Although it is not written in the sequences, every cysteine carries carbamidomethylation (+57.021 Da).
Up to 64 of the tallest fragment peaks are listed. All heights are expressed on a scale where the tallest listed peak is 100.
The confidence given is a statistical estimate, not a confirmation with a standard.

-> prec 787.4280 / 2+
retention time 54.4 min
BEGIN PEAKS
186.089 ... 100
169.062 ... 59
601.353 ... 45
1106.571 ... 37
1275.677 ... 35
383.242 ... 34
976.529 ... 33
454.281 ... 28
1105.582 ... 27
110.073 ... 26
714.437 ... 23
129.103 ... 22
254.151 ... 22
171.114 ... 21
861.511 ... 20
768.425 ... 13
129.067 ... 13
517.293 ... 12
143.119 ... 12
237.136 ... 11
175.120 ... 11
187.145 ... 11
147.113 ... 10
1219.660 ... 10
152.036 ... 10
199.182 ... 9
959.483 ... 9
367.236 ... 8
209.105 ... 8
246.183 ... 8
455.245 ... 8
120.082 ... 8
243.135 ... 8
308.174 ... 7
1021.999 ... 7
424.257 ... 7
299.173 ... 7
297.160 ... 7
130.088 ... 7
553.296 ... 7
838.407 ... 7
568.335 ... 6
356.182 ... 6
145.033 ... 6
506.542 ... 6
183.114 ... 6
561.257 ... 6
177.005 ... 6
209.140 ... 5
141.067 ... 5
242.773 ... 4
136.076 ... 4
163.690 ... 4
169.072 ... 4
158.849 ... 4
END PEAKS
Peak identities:
m/z 147.113: y1 +K
m/z 246.183: y2 +V
m/z 383.242: y3 +H
m/z 454.281: y4 +A
m/z 601.353: y5 +F
m/z 714.437: y6 +I
m/z 861.511: y7 +F
m/z 976.529: y8 +D
m/z 1105.582: y9 +E
m/z 553.296: y9 2+
m/z 1275.677: y11 +GL
m/z 186.089: b2 +GQ
m/z 299.173: b3 +I
m/z 129.103: y1-H2O
m/z 130.088: y1-NH3
m/z 169.062: b2-NH3
m/z 143.119: int IG-CO
m/z 171.114: int IG
m/z 209.105: int AH
m/z 209.140: int HV-CO
m/z 237.136: int HV
m/z 243.135: int LE
m/z 308.174: int AHV
m/z 455.245: int FAHV
m/z 110.073: imm H
m/z 120.082: imm F
Proposed peptide: GQIGLEDFIFAHVK (prob. 0.50); else GQLGLEDFIFAHVK (prob. 0.50)
These differ only by I and L, which have the same mass.
Precursor neutral mass: 1572.841 Da

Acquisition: The sample originates from Homo sapiens. Fragmentation | HCD.